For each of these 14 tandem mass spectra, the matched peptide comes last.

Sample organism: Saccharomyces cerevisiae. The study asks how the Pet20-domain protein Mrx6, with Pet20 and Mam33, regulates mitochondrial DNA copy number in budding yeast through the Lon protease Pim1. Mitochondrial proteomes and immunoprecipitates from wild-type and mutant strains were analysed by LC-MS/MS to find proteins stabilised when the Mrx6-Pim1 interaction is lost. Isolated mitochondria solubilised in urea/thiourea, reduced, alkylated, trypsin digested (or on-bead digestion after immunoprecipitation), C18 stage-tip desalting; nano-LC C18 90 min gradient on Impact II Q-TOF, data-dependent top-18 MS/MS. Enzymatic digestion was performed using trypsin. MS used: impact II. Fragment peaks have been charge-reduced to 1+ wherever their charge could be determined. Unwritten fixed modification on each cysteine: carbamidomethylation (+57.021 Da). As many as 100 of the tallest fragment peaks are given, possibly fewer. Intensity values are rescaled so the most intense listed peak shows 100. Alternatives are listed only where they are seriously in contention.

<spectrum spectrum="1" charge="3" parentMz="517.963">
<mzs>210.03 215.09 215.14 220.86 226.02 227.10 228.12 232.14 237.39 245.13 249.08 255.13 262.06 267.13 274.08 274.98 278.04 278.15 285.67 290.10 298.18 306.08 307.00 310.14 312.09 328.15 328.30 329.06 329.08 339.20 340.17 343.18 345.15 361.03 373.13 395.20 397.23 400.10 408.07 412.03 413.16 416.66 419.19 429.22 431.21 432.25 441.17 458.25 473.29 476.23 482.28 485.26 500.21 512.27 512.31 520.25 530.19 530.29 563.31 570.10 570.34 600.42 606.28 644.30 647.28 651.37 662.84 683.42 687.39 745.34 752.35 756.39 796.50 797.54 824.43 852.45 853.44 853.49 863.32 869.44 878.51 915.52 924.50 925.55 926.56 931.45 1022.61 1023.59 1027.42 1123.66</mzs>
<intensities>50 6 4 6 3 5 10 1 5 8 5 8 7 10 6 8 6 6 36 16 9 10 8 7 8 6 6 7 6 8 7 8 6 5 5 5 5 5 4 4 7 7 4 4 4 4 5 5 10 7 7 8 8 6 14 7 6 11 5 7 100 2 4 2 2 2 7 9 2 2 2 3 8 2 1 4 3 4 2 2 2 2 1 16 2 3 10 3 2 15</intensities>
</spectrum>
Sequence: DSLITPEILPQLGR - very high
Organism: Saccharomyces cerevisiae
Residues the ladder does not order: D1-I4, Q11-L12, G13-R14
Fragment annotation:
  232.14 y2
  285.67 y5^2
  328.15 int TPE
  339.20 int LPQ
  473.29 y4
  512.27 b5-18
  530.29 b5
  570.34 y5
  683.42 y6
  756.39 b7
  796.50 y7
  925.55 y8
  1022.61 y9
  1123.66 y10

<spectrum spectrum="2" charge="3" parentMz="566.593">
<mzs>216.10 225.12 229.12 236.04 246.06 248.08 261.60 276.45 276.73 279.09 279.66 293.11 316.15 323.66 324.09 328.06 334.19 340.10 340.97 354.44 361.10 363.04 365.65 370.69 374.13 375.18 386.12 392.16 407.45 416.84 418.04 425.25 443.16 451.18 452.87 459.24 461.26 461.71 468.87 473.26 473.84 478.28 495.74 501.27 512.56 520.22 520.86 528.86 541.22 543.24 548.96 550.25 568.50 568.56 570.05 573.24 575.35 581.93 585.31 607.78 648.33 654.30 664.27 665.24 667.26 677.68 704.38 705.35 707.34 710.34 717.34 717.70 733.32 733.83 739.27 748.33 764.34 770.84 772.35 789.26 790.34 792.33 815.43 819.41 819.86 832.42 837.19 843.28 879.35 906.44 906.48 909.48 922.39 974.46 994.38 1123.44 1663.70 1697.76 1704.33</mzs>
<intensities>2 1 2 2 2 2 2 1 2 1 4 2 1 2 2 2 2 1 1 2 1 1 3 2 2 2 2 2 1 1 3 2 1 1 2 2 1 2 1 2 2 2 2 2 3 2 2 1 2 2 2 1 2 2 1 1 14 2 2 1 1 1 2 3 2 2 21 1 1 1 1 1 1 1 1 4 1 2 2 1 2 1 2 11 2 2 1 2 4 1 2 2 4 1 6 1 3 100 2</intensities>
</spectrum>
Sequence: SQNRDYDDEPFRR - very high
Organism: Saccharomyces cerevisiae
Residues the ladder does not order: S1-Q2, N3-Y6, F11-R13
Fragment annotation:
  216.10 b2
  279.66 y4-17^2
  461.26 y3-17
  478.28 y3
  575.35 y4
  704.38 y5
  733.32 y11-17^2
  764.34 b6
  819.41 y6
  879.35 b7
  994.38 b8
  1123.44 b9
  1697.76 precursor

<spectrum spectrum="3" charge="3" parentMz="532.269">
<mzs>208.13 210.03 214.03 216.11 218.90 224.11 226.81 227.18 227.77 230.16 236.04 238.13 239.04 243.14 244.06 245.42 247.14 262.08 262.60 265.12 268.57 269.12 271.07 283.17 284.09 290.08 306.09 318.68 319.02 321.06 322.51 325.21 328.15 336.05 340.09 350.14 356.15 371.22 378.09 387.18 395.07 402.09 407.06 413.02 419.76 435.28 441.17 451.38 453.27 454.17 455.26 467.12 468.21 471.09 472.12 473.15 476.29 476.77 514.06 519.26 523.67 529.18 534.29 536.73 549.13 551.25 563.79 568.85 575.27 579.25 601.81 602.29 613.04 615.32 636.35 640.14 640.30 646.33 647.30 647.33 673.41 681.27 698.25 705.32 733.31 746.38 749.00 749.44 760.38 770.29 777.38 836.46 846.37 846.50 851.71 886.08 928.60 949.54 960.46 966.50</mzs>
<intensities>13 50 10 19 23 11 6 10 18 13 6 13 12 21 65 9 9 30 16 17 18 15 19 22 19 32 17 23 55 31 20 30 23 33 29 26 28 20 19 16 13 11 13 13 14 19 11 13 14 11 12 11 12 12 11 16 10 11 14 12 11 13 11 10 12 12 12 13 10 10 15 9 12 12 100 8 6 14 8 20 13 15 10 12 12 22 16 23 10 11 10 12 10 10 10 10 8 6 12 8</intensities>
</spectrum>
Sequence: LIENCESLSNFIR - high
Organism: Saccharomyces cerevisiae
Residues the ladder does not order: E3-E6, S9-N10, F11-R13
Fragment annotation:
  227.18 b2
  318.68 y5^2
  435.28 y3
  636.35 y5
  749.44 y6
  836.46 y7
  846.37 b7

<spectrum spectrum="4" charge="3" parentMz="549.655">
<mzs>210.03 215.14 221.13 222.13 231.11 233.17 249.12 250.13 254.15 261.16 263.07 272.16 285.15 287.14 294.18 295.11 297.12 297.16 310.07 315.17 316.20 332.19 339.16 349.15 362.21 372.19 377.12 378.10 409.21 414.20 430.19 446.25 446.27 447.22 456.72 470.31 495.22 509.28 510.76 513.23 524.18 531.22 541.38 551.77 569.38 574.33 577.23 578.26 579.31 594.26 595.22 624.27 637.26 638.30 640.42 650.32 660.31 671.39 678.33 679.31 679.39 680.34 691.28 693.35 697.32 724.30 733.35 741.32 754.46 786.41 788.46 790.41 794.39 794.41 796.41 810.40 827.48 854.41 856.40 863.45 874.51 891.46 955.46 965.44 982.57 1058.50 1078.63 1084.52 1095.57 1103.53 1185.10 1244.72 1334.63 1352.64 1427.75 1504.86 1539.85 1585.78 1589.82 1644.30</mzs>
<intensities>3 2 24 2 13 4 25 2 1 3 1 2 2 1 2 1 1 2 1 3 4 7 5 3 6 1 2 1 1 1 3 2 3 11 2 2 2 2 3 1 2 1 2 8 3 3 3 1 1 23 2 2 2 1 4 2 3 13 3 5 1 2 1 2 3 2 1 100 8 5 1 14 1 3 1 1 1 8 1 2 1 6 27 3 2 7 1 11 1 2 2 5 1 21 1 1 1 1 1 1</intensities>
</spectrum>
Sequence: AAFISALVGKEGASVVK - high
Organism: Saccharomyces cerevisiae
Residues the ladder does not order: F3-I4, S5-V8, G9-K17
Fragment annotation:
  272.16 y6-17^2
  671.39 y7-18
  788.46 y16^2
  874.51 y9
  1244.72 y13
  1504.86 y15

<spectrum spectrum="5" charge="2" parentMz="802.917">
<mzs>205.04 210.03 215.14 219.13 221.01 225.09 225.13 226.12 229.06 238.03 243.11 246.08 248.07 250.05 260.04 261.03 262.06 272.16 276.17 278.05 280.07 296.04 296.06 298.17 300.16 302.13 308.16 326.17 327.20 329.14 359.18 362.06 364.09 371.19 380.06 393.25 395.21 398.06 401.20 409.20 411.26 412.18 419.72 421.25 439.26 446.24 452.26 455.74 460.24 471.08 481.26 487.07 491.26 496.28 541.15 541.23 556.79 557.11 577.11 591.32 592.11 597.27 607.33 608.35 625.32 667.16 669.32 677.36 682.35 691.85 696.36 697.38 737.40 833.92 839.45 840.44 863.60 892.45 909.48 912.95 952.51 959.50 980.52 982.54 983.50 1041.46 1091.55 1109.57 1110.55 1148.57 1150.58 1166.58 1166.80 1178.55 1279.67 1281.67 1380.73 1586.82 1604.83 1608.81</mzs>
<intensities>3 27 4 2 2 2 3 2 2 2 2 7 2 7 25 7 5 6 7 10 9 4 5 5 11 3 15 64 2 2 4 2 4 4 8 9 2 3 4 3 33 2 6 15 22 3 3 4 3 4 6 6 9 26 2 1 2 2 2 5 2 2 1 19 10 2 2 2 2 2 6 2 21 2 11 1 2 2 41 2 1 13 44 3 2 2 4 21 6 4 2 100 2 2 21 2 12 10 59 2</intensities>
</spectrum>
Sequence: [-17.0265]-QITIGEAATEKGFTR - very high
Organism: Saccharomyces cerevisiae
Residues the ladder does not order: Q1-I2, K11-F13, T14-R15
Fragment annotation:
  215.14 int IT
  225.13 b2
  276.17 y2
  298.17 a3
  300.16 int IGE
  302.13 int ATE
  308.16 b3-18
  326.17 b3
  371.19 int IGEA
  401.20 int TIGE
  411.26 a4
  419.72 y7^2
  421.25 b4-18
  439.26 b4
  446.24 y8-18^2
  496.28 b5
  591.32 y5-17
  608.35 y5
  625.32 b6
  682.35 y13-17^2
  696.36 b7
  737.40 y6
  892.45 y8-17
  909.48 y8
  980.52 y9
  1091.55 y10-18
  1109.57 y10
  1148.57 y11-18
  1166.58 y11
  1279.67 y12
  1380.73 y13
  1604.83 precursor

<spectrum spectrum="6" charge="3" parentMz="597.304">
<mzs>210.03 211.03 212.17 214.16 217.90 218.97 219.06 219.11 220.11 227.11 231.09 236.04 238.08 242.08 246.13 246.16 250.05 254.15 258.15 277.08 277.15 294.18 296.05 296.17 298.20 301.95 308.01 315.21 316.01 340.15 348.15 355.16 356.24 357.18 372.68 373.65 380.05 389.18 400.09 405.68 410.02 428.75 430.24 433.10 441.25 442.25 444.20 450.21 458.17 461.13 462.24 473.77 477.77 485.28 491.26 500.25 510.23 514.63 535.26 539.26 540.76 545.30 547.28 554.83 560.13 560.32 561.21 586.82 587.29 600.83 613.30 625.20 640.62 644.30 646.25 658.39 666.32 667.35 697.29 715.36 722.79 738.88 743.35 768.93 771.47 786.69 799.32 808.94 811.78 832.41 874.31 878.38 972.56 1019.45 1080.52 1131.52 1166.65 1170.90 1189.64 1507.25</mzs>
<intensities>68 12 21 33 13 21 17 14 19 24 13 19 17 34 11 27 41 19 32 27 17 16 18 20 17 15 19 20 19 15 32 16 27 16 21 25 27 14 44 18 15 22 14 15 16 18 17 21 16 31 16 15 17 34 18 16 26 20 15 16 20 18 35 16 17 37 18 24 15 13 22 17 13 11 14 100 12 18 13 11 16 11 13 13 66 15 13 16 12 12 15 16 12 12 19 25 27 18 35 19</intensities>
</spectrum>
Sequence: TCIAQGDCILLLADAR - high
Organism: Saccharomyces cerevisiae
Residues the ladder does not order: T1-I9, L12-D14, A15-R16
Fragment annotation:
  246.16 y2
  545.30 y5
  658.39 y6
  771.47 y7
  1019.45 b9

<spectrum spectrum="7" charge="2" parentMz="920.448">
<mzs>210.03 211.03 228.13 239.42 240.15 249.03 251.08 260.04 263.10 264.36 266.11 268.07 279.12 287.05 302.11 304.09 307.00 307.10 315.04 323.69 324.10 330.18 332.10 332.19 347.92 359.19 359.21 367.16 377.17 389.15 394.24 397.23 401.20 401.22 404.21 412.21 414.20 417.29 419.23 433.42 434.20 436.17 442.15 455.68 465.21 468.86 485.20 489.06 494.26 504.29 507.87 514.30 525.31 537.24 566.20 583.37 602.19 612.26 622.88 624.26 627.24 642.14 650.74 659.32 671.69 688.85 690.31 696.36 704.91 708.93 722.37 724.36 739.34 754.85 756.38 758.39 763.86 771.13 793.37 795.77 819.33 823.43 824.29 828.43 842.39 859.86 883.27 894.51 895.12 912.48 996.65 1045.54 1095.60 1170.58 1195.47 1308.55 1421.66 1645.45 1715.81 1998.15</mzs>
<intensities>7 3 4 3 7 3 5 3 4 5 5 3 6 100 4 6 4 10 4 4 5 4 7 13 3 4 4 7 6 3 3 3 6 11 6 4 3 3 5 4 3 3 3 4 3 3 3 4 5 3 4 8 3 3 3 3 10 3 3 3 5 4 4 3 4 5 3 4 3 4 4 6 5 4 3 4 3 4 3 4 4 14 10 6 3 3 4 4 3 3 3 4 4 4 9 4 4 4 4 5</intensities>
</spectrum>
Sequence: ALFSIIGSEMDWIDDK - high
Organism: Saccharomyces cerevisiae
Residues the ladder does not order: A1-F3, G7-I13, D14-K16
Fragment annotation:
  332.19 b3
  377.17 y3
  401.22 b4-18
  419.23 b4
  514.30 b5-18
  754.85 y13^2
  1195.47 y10
  1421.66 y12

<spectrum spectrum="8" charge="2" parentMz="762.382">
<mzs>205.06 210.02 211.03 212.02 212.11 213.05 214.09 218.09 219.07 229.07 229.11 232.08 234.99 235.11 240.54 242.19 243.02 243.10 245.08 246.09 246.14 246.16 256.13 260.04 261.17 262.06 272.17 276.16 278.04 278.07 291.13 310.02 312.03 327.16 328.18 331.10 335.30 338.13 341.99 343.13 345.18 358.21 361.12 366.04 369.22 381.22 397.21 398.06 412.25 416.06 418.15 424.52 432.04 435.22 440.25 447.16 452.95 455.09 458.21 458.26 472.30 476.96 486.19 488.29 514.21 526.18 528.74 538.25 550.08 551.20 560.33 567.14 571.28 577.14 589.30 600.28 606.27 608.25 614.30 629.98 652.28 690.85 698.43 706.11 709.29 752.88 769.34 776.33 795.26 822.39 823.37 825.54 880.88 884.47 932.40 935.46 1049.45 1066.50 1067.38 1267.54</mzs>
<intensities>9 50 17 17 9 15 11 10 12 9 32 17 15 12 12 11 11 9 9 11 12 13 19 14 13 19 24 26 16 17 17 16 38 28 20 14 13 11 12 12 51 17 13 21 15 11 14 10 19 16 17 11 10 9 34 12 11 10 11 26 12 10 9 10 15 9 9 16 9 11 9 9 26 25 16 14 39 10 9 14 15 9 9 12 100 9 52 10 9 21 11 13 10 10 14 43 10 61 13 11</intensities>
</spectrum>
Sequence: ATATIMLLGDTCTR - very high
Organism: Saccharomyces cerevisiae
Residues the ladder does not order: A1-T4, D10-C12, T13-R14
Fragment annotation:
  276.16 y2
  327.16 b4-18
  345.18 b4
  440.25 b5-18
  458.26 b5
  571.28 b6-18
  589.30 b6
  652.28 y5
  709.29 y6
  822.39 y7
  935.46 y8
  1066.50 y9

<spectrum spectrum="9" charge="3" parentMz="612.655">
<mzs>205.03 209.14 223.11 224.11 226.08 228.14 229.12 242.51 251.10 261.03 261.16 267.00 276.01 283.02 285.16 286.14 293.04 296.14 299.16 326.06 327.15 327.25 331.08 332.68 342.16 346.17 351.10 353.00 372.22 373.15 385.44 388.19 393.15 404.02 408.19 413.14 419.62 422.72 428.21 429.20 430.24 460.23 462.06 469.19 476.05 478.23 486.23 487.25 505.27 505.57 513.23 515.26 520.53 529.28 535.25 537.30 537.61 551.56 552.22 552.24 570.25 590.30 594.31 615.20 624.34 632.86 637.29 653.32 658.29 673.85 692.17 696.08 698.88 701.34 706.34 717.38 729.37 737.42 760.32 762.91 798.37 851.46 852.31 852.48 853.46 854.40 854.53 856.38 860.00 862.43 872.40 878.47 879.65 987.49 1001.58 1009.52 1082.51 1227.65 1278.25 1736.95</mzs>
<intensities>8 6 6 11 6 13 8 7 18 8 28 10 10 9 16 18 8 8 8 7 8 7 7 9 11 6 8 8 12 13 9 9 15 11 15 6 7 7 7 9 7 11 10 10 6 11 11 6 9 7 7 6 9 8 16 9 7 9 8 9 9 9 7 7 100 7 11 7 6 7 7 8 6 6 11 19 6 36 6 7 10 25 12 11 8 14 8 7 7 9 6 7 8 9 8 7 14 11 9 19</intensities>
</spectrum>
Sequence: GSNNITLDGINISYLNK - very high
Organism: Saccharomyces cerevisiae
Residues the ladder does not order: G1-N4, T6-G9, Y14-L15, N16-K17
Fragment annotation:
  261.16 y2
  286.14 int LDG
  373.15 b4
  478.23 int NISY
  486.23 b5
  537.30 y4
  570.25 b6-17
  624.34 y5
  737.42 y6
  798.37 b8-17
  851.46 y7
  854.40 b9-18
  872.40 b9
  1082.51 b11-17

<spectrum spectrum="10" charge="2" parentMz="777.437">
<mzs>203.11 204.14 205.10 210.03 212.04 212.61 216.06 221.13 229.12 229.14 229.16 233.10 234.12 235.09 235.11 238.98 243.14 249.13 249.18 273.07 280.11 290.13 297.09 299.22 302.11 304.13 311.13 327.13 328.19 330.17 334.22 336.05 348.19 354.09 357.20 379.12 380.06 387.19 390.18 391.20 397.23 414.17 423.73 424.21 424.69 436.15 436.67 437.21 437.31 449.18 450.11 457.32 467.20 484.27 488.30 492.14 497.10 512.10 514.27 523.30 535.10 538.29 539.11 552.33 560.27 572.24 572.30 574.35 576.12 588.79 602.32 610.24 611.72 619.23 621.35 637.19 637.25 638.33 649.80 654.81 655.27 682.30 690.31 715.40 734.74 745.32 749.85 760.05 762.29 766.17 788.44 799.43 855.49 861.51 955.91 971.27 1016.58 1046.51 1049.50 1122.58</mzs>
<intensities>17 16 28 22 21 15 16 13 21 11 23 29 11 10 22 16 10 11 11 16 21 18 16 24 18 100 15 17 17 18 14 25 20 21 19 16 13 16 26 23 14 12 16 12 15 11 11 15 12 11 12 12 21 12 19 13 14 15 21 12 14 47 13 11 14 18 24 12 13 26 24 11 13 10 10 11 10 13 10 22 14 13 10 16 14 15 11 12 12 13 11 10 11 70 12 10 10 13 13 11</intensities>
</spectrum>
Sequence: TMAYLIPLIDYLK - high
Organism: Saccharomyces cerevisiae
Residues the ladder does not order: T1-M2, P7-I9, D10-K13
Fragment annotation:
  205.10 a2
  233.10 b2
  304.13 b3
  467.20 b4
  538.29 y4
  861.51 y7
  1016.58 b9

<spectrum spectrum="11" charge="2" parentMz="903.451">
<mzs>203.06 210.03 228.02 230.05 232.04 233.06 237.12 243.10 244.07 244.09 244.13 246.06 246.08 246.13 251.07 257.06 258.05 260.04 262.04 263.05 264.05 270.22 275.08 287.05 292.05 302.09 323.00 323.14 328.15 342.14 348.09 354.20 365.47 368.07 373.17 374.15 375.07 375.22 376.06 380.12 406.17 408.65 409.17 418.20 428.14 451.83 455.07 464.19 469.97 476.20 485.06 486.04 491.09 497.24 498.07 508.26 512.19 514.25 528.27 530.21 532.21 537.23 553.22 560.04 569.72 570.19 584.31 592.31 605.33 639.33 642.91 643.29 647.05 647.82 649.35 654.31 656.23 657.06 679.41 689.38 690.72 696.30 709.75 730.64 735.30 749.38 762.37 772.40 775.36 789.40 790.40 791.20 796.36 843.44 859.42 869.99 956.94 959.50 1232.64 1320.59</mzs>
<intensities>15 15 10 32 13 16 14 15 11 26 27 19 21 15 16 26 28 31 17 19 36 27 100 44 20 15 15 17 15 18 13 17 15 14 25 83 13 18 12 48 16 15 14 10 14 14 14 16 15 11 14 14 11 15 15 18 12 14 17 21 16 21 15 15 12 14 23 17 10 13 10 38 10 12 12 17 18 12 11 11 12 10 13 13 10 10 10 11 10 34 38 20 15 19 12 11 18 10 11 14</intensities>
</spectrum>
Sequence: CNVISSSVGIPTESDLK - high
Organism: Saccharomyces cerevisiae
Residues the ladder does not order: C1-N2, I4-S5, S6-V8, G9-I10, P11-S14, D15-K17
Fragment annotation:
  258.05 b2-17
  275.08 b2
  374.15 b3
  375.22 y3
  643.29 b6-18
  789.40 y7
  959.50 y9
  1232.64 y12

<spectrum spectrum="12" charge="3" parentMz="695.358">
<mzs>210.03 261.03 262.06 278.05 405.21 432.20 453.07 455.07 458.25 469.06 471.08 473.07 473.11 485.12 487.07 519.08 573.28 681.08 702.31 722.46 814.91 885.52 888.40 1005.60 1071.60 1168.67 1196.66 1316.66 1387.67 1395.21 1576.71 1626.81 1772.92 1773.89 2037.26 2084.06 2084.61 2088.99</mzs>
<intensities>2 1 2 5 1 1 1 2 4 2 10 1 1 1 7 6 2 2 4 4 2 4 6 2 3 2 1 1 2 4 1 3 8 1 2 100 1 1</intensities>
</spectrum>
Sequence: [-17.0265]-QTVPAKKPSIYWEDPWR - high
Organism: Saccharomyces cerevisiae
Residues the ladder does not order: Q1-V3, P4-Y11, P15-R17
Fragment annotation:
  458.25 y3
  573.28 y4
  702.31 y5
  888.40 y6
  1168.67 a11
  1196.66 b11
  1626.81 b14
  1772.92 y14
  2084.06 precursor

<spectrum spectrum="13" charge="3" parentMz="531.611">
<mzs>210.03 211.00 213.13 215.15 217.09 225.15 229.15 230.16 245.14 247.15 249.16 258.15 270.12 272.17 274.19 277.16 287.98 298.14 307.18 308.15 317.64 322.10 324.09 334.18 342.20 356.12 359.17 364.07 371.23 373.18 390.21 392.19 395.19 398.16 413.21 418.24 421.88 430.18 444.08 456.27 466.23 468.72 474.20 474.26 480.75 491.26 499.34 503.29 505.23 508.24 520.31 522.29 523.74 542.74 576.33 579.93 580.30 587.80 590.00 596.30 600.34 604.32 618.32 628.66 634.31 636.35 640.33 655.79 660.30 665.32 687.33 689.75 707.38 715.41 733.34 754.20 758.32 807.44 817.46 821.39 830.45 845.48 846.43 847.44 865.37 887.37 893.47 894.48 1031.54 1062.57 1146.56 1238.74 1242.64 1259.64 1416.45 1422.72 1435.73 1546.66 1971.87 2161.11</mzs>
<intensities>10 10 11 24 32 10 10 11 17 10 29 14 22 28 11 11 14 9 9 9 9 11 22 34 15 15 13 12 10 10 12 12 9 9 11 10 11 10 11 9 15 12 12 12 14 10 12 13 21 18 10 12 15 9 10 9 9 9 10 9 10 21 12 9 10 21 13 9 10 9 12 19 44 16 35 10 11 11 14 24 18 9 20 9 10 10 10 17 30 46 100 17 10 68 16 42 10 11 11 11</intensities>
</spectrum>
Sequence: GIYLDADNDKDLIK - high
Organism: Saccharomyces cerevisiae
Residues the ladder does not order: G1-I2, N8-K14
Fragment annotation:
  334.18 b3
  480.75 y8^2
  845.48 y7
  1031.54 y9
  1146.56 y10
  1242.64 y11-17
  1259.64 y11
  1422.72 y12

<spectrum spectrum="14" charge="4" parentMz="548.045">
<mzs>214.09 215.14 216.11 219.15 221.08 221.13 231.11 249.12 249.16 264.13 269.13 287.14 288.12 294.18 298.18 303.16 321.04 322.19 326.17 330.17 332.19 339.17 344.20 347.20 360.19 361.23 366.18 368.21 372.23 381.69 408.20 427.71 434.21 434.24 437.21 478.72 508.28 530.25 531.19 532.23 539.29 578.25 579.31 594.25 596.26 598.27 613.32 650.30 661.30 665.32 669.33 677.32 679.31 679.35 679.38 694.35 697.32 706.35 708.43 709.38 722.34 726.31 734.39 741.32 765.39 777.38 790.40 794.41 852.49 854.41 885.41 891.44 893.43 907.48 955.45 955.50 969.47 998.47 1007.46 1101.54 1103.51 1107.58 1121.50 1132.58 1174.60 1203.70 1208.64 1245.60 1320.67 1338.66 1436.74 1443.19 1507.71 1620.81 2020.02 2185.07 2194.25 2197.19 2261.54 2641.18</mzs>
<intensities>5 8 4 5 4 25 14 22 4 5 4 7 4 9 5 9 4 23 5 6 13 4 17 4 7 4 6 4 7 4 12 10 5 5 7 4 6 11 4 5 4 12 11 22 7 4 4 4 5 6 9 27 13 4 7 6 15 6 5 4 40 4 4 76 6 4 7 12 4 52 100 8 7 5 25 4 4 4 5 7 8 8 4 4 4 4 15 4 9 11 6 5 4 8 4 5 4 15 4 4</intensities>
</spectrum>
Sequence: QKAPNTLVETLSGDFRGDLK - high
Organism: Saccharomyces cerevisiae
Residues the ladder does not order: Q1-N5, T6-L7, L11-S12, G13-D14, F15-K20
Fragment annotation:
  303.16 y8^3
  368.21 y6^2
  539.29 b5
  669.33 y12^2
  852.49 b8
  907.48 y8
  1107.58 y10
  1208.64 y11
  1436.74 y13